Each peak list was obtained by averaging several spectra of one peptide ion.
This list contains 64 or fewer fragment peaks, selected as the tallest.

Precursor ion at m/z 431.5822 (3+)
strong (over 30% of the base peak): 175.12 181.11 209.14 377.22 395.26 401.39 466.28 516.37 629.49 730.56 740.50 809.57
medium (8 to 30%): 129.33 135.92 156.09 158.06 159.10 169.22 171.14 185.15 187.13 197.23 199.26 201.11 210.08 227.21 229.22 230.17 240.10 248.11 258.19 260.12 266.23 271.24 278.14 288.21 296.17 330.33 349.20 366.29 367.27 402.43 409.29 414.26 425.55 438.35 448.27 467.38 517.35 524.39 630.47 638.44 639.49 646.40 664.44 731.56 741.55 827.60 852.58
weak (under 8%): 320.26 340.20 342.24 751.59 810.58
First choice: HASVAPTLDIIR
Assignment confidence: very high, 99%
Modified residues: none
Formula: C57H97N17O17
Monoisotopic mass: 1291.7248 Da
Intensity explained: 63%
Identified fragments: b5+ at 466.28, y4+ at 516.37, b2+ at 209.14, y3+ at 401.39, y1+ at 175.12, y5+ at 629.49, b4+ at 395.26, b4-H2O+ at 377.22, y6+ at 730.56, a2+ at 181.11, b3+ at 296.17, b5-H2O+ at 448.27, y2+ at 288.21, b7-H2O+ at 646.40, y4+ isotope at 517.35, a4+ at 367.27, b5+ isotope at 467.38, y2-NH3+ at 271.24, b3-H2O+ at 278.14, y7+ at 827.60, y5+ isotope at 630.47, y6+ isotope at 731.56, y7++ at 414.26, b7+ at 664.44, y3+ isotope at 402.43

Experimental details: This sample is of Zea mays origin. The fragments were produced by HCD. MS2 resolution: low (0.5 m/z tolerance).